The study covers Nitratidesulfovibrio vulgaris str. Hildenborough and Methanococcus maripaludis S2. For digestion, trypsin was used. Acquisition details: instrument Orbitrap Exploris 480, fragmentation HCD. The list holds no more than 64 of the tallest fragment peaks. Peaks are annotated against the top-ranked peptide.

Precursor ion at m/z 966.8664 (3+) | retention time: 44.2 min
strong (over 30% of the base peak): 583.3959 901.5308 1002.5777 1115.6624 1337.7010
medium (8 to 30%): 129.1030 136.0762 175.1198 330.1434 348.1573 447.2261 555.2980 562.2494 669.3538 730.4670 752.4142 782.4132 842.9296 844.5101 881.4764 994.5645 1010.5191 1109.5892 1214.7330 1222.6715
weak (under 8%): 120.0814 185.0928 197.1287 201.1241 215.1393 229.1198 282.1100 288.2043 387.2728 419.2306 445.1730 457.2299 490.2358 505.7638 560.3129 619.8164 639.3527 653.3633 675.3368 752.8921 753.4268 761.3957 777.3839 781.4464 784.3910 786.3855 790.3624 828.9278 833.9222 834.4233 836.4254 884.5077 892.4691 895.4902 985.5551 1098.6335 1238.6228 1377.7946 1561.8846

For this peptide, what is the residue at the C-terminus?
Arginine, R.

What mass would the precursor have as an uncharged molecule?
The value is 2897.577 Da, the product of (m/z − 1.00728) and 3.

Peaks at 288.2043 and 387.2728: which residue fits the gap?
Delta = 99.0685; match: valine (V) (residue mass 99.0684).

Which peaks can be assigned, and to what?
1002.5777 y(9) | 901.5308 y(8) | 1115.6624 y(10) | 583.3959 y(5) | 1337.7010 b(12) | 1214.7330 y(11) | 844.5101 y(7) | 1109.5892 b(10) | 447.2261 int. PSYV | 669.3538 b(12)^2 | 1222.6715 b(11) | 730.4670 y(6) | 136.0762 Imm-Y | 842.9296 b(15)^2 | 348.1573 int. PSY | 555.2980 b(10)^2 | 881.4764 b(8) | 175.1198 y(1) | 994.5645 b(9) | 834.4233 b(15)-NH3^2 | 781.4464 y(14)^2 | 892.4691 b(16)^2 | 120.0814 Imm-F | 1561.8846 y(14) | 288.2043 y(2) | 185.0928 int. PS | 653.3633 int. PAKDQL | 1377.7946 y(12) | 833.9222 b(15)-H2O^2 | 229.1198 int. LD | 560.3129 int. PSYVI | 761.3957 b(14)^2 | 1098.6335 y(10)-NH3 | 639.3527 b(6) | 197.1287 b(2) | 215.1393 int. IT | 387.2728 y(3) | 457.2299 int. LDID | 884.5077 y(8)-NH3 | 201.1241 int. LD-CO | 985.5551 y(9)-NH3

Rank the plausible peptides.
VPAKDQLELDIDPSYVITGNFPVVIR
Conf.: very high, 99%
Other candidates: none found

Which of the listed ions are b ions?
b2, b6, b8, b9, b10, b11, b12, b14, b15 and b16.